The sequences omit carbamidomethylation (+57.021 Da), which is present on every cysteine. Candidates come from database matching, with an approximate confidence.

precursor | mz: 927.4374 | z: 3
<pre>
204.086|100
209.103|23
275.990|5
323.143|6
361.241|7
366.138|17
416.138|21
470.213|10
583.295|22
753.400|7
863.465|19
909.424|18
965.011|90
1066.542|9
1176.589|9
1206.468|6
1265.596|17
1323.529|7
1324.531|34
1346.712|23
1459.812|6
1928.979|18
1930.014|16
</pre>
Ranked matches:
1. AHNFLGLGEAQN[Glycan:HexNAc2Hex4]ITIK, 0.90
Modified residues: an N-glycan of composition HexNAc2Hex4 on N12; Elemental formula: C117H190N24O53; Calculated mass: 2779.2910 Da; Error: -0.2 ppm; Explained intensity: 67%; Backbone bonds with an ion: 6 of 15; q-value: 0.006; Precursor neutral mass: 2779.290 Da; Residues the ladder does not order: A1-H2, G6-L7, G8-I13, T14-K16
Labelled peaks:
mz,ion
361.241,y3
209.103,b2
323.143,b3
470.213,b4
583.295,b5
753.400,b7
204.086,HexNAc oxonium
366.138,HexHexNAc oxonium
863.465,Y0^2
965.011,Y1^2
1066.542,Y2^2
1928.979,Y1

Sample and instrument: The sample derives from Nasonia vitripennis. Cleavage enzyme: trypsin. Recorded on Q Exactive HF.